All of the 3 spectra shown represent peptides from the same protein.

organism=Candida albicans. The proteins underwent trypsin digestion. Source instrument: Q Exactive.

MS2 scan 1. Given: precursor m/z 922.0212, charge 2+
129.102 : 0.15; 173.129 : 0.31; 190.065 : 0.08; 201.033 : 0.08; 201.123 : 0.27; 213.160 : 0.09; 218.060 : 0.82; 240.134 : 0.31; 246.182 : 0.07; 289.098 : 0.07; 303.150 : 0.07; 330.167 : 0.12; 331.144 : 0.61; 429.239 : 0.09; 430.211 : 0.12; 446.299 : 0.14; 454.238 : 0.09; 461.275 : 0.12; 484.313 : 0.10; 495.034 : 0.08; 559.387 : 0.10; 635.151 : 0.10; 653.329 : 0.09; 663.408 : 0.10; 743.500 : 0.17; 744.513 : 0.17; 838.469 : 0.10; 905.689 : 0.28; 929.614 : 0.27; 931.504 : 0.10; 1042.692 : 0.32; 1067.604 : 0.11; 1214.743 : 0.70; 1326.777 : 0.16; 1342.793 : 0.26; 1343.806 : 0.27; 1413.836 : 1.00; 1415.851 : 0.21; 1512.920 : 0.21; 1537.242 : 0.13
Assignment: GC(cam)IVAQD(cam)LSVLALSIVK
Match confidence: fairly high, 90%
Assigned peaks: y2+ at 246.182, y4+ at 446.299, y5+ at 559.387, y7+ at 743.500, y9+ at 929.614, y10+ at 1042.692, y11+ at 1214.743, y12+ at 1342.793, y13+ at 1413.836, y14+ at 1512.920, b2+ at 218.060, b3+ at 331.144, b4+ at 430.211, y1-H2O+ at 129.102, a2+ at 190.065, a3+ at 303.150, internal LS-CO at 173.129, internal LS at 201.123, internal IV at 213.160, y12+ isotope at 1343.806

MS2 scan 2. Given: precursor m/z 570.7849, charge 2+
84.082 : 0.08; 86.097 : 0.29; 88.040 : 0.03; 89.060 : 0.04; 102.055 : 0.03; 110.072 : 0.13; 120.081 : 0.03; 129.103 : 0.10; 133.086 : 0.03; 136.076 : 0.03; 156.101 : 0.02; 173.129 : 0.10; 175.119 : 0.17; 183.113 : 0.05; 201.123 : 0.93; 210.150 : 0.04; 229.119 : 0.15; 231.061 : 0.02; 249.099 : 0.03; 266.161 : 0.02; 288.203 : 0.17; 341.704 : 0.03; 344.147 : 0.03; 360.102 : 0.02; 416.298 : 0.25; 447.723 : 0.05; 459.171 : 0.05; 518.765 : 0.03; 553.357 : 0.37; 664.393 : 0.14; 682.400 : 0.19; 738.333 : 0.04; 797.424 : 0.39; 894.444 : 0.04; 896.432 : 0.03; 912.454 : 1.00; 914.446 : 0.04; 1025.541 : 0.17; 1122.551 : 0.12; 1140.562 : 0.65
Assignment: DIDDEHKLR
Match confidence: high, 99%
Assigned peaks: y1+ at 175.119, y2+ at 288.203, y3+ at 416.298, y4+ at 553.357, y5+ at 682.400, y5++ at 341.704, y6+ at 797.424, y7+ at 912.454, y8+ at 1025.541, b2+ at 229.119, b3+ at 344.147, b4+ at 459.171, y5-H2O+ at 664.393, y7-H2O+ at 894.444, y7-H2O++ at 447.723, a1+ at 88.040, a2+ at 201.123, prec+ at 1140.562, internal DD at 231.061, internal HK at 266.161, internal DDE at 360.102, imm. K-NH3 at 84.082, imm. L/I at 86.097, imm. E at 102.055, imm. H at 110.072

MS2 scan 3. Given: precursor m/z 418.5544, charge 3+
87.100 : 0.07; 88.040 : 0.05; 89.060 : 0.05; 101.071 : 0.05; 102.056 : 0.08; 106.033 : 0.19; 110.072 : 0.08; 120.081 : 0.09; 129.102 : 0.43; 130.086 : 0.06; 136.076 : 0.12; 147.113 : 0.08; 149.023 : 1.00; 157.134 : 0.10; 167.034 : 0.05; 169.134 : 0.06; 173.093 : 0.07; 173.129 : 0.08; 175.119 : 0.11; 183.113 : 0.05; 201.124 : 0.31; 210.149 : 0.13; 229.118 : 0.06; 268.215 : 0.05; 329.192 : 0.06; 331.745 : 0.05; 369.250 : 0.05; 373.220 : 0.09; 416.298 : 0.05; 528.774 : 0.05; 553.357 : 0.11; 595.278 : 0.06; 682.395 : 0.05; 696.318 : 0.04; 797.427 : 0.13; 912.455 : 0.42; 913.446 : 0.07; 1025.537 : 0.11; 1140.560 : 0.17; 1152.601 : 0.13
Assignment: IDIDDEHKLR
Match confidence: high, 99%
Assigned peaks: y1+ at 175.119, y3+ at 416.298, y4+ at 553.357, y5+ at 682.395, y6+ at 797.427, y7+ at 912.455, y8+ at 1025.537, y9+ at 1140.560, b2+ at 229.118, a2+ at 201.124, imm. D at 88.040, imm. E at 102.056, imm. H at 110.072

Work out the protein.
Small ribosomal subunit protein eS6 (RPS6A, A0A1D8PL99).

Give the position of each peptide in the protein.
IDIDDEHKLR (16-25), DIDDEHKLR (17-25), GCIVAQDLSVLALSIVK (99-115).

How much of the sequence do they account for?
They cover 11% of the protein, 27 of its 236 residues.